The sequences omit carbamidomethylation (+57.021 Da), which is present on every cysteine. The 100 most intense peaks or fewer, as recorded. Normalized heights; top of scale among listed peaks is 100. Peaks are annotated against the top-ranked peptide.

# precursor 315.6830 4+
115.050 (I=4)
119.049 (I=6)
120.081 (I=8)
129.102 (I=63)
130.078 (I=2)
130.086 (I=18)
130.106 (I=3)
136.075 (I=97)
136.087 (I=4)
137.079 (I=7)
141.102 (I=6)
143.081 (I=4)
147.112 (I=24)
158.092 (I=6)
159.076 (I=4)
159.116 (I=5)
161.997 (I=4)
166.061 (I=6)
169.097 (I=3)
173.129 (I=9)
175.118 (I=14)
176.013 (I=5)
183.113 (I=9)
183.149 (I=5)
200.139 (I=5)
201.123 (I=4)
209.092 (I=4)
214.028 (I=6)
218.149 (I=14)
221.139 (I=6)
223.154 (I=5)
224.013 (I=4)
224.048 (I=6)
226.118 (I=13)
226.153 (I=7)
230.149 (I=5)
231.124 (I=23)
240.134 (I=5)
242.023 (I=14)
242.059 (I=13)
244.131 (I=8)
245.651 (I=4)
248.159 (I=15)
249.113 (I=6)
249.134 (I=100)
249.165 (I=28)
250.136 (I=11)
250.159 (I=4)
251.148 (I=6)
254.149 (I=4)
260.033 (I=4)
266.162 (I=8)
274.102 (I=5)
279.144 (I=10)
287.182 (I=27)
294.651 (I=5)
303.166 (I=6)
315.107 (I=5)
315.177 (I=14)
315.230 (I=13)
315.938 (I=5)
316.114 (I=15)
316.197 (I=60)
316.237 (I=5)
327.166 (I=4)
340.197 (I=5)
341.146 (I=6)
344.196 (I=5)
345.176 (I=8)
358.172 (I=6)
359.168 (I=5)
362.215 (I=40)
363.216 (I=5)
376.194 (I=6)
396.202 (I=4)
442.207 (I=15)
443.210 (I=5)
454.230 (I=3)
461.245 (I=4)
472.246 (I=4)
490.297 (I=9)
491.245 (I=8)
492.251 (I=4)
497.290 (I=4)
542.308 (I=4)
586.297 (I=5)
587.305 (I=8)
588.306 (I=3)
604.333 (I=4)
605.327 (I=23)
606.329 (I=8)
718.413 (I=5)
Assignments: 129.102 y1-H2O, 130.086 y1-NH3, 130.106 y1-H2O isotope, 136.075 imm. Y, 137.079 imm. Y isotope, 147.112 y1, 223.154 int(HI-CO), 230.149 y2-H2O, 245.651 y4 2+, 248.159 y2, 249.134 b2-NH3, 250.136 b2-NH3 isotope, 251.148 int(HI), 266.162 b2, 294.651 y5-NH3 2+, 303.166 y5 2+, 344.196 y3-H2O, 345.176 y3-NH3, 358.172 int(DKN), 362.215 b3-NH3, 363.216 b3-NH3 isotope, 490.297 y4, 542.308 b4, 587.305 y5-H2O, 588.306 y5-H2O isotope, 605.327 y5, 606.329 y5 isotope, 718.413 y6
First choice: KHIYIDKNTK (0.99)
Mods: none
Bond coverage: 6 of 9
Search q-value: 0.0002
Protein's organism: Mus musculus
Neutral mass: 1258.703 Da
Order not shown by the fragments: K1-H2, I3-Y4, K7-N8

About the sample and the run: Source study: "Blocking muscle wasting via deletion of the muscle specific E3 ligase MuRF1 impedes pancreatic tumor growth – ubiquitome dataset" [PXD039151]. Sample organism: Mus musculus. Experimental condition: material: tibialis anterior muscle (pooled); extract: diGly (K-ε-GG) ubiquitin remnant peptide enrichment. Peptides were generated by digestion with trypsin. Instrument: Orbitrap Fusion Lumos (fragmentation by HCD).